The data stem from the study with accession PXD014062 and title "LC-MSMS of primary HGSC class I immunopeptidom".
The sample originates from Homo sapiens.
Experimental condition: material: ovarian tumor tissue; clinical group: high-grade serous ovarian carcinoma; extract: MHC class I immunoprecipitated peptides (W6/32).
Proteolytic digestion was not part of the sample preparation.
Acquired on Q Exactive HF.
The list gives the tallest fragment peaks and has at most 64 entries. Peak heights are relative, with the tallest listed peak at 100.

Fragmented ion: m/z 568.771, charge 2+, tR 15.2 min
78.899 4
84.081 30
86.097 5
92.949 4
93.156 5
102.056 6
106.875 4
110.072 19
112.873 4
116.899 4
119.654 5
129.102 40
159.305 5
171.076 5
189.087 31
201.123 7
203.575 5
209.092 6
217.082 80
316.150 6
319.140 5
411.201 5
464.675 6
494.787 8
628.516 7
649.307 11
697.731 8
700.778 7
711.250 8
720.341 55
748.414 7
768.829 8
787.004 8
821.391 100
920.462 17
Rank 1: SEVTASSRHY
Confidence: secure, 99%
Lower-ranked matches: none found
Chemical formula: C47H73N15O18; Calculated mass: 1135.5258 Da; Intensity explained: 64%; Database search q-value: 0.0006; From protein: Armadillo repeat-containing protein 8 (ARMC8, Q8IUR7); Protein positions: 15-24; Taxon: Homo sapiens; Order taken from the database: S1-E2, S6-R8, H9-Y10
Labelled peaks:
ion	m/z
y7+	821.39
b2+	217.08
y6+	720.34
a2+	189.09
imm. H	110.07
y8+	920.46
y5+	649.31
internal VT	201.12
b3+	316.15
imm. E	102.06
y2+	319.14
y7++	411.20